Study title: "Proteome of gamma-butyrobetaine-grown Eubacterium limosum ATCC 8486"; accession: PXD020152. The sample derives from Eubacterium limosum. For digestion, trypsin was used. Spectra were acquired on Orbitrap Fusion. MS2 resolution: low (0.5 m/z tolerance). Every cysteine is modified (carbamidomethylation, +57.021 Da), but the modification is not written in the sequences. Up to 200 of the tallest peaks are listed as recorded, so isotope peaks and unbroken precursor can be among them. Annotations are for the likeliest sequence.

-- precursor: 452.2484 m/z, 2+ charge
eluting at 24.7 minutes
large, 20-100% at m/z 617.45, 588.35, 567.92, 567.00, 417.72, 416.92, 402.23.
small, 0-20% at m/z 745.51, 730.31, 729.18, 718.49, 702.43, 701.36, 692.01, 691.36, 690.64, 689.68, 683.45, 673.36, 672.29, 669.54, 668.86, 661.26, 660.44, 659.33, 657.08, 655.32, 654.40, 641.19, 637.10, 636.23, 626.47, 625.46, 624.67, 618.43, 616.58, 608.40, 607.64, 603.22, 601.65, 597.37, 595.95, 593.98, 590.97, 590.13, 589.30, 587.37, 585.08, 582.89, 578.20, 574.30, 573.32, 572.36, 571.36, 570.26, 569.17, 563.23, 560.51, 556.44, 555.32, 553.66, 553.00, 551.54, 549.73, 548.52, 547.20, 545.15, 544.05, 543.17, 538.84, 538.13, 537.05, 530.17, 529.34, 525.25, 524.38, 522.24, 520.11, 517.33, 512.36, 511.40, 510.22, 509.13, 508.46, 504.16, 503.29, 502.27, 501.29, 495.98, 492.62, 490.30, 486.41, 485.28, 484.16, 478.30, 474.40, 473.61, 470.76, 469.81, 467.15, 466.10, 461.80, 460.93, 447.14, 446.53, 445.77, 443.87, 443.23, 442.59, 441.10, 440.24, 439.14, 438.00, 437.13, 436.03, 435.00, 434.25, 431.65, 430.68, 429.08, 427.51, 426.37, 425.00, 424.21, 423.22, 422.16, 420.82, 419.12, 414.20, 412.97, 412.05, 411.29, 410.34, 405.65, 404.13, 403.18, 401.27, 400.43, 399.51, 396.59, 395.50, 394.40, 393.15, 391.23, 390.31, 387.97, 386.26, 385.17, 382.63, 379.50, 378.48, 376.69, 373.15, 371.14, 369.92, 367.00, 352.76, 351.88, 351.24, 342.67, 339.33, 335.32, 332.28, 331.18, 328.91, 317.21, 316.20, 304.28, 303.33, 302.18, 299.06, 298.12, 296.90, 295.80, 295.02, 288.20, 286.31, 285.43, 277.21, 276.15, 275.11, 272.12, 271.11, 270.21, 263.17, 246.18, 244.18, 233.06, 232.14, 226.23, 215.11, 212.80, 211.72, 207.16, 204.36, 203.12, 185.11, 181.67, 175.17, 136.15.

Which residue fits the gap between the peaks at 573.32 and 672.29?
Observed difference: 98.97. Matching residue: valine (V). Residue mass: 99.07.

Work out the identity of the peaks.
232.14 y2+ | 331.18 y3+ | 402.23 y4+ | 501.29 y5+ | 588.35 y6+ | 203.12 b2+ | 316.20 b3+ | 403.18 b4+ | 502.27 b5+ | 573.32 b6+ | 672.29 b7+ | 298.12 b3-H2O+ | 484.16 b5-H2O+ | 555.32 b6-H2O+ | 654.40 b7-H2O+ | 443.23 parent-H2O++ | 404.13 b4+ 13C | 485.28 b5-H2O+ 13C | 503.29 b5+ 13C | 556.44 b6-H2O+ 13C | 574.30 b6+ 13C | 589.30 y6+ 13C | 655.32 b7-H2O+ 13C | 673.36 b7+ 13C

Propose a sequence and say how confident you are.
DSLSVAVGR
How sure: almost certain, 99%

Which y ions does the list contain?
y2, y3, y4, y5 and y6.

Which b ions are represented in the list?
b2, b3, b4, b5, b6 and b7.